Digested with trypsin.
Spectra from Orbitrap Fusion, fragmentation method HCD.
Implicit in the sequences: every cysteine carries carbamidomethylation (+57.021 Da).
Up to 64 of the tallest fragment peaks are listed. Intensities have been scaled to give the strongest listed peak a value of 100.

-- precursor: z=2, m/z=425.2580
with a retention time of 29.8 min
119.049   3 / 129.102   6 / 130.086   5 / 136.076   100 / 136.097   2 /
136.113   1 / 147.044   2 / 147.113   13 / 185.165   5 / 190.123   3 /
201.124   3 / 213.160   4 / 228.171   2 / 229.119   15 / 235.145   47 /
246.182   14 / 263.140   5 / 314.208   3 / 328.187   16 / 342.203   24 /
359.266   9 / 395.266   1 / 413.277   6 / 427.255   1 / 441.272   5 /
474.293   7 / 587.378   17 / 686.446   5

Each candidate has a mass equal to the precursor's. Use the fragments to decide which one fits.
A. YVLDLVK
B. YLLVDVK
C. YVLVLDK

A
Tally of matched b and y ions: 7 for A, 3 for B and 5 for C.

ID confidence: 99%
Marked peaks: y1 147.113; y2 246.182; y3 359.266; y4 474.293; y5 587.378; y6 686.446; b2 263.140; y1-18 129.102; y1-17 130.086; y2-18 228.171; a2 235.145; int. VL-28 185.165; int. LD-28 201.124; int. VL 213.160; int. LD 229.119; int. VLD 328.187; int. LDL 342.203; int. VLDL 441.272; imm(Y) 136.076